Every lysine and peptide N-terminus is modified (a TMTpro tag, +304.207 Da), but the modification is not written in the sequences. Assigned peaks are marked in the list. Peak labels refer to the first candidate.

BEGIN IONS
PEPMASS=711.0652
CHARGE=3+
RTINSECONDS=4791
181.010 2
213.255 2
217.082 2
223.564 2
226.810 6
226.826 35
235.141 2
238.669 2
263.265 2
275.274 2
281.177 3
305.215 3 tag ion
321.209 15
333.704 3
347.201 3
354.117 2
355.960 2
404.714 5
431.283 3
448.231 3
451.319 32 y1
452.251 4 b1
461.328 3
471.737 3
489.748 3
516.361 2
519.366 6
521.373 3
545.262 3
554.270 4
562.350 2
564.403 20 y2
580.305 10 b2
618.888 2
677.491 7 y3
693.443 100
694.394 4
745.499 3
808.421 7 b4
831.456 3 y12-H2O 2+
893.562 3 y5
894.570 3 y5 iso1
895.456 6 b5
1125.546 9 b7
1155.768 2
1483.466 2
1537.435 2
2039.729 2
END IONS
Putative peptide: M(+15.99)QLN(+0.98)STEISELIK
Certainty: secure, 99%
Modified residues: oxidation on M1 and deamidation on N4 | Monoisotopic mass: 2130.1739 Da | Bond coverage: 9 of 12 | Precursor neutral mass: 2130.174 Da

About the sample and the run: Proteins were proteolysed with trypsin. Measurements were performed with Orbitrap Fusion Lumos as the instrument.